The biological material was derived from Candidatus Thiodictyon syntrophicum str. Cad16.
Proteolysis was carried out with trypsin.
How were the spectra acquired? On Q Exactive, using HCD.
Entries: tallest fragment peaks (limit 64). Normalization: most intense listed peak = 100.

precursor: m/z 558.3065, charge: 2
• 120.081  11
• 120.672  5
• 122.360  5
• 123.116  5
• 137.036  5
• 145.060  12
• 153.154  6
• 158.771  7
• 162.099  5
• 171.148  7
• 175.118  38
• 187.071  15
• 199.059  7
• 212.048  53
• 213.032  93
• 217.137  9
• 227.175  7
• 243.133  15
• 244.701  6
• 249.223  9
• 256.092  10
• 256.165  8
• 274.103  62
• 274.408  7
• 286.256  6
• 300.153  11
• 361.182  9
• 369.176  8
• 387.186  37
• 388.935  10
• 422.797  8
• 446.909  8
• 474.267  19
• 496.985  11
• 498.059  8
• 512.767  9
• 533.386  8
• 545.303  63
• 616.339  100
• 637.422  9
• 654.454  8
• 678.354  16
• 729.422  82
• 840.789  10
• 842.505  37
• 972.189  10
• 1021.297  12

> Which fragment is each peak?
y1+ +R = 175.12, y3+ +AD = 361.18, y4+ +L = 474.27, y5+ +A = 545.30, y6+ +A = 616.34, y7+ +L = 729.42, y8+ +L = 842.51, b2+ +SG = 145.06, b3+ +E = 274.10, b4+ +L = 387.19, b3-H2O+ = 256.09, b4-H2O+ = 369.18, internal GE = 187.07, internal LL = 227.18, internal EL = 243.13, internal LAA = 256.17, internal GEL = 300.15

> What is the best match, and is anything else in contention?
* SGELLAALADR [0.99]

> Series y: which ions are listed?
y1, y3, y4, y5, y6, y7 and y8.

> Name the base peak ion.
Identity of m/z 616.339: y6+ - the last 6 residues (AALADR), charge 1+.

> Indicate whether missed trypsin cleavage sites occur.
No, none.

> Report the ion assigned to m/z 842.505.
What appears at m/z 842.505 is y8+, namely the last 8 residues (LLAALADR), charge 1+.